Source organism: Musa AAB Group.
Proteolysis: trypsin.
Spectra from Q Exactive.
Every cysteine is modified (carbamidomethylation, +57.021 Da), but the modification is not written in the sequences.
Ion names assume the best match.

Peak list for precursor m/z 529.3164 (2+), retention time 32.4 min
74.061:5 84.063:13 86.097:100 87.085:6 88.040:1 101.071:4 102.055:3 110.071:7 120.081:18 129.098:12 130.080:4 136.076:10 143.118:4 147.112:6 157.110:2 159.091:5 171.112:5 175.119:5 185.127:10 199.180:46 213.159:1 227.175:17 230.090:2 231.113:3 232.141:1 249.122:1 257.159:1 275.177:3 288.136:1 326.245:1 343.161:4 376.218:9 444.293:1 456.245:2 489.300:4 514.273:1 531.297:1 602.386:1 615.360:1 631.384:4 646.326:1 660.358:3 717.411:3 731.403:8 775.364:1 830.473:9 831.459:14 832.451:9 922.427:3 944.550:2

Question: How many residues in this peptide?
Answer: 9 amino acid residues.

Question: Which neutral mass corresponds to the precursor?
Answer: Result 1056.618 Da; calc: (m/z − 1.00728) × 2.

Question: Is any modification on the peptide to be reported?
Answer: Negative.

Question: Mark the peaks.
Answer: y1 +K (147.112), y3 +TQ (376.218), y4 +L (489.300), y5 +L (602.386), y6 +D (717.411), y7 +N (831.459), y8 +L (944.550), b2 +LL (227.175), b4 +ND (456.245), y2-H2O (257.159), a2 (199.180), internal LND (343.161), immonium T (74.061), immonium L/I (86.097), immonium D (88.040), immonium Q (101.071)

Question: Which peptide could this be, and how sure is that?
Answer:
1) LLNDLLTQK, probability 99%

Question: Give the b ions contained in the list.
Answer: b2 and b4.

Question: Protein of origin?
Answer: Glutamate decarboxylase (GSMUA_143830.1, A0A804IYA2, Musa acuminata), residues 223 to 231 (shared; other genes: 1).

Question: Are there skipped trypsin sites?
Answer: Zero.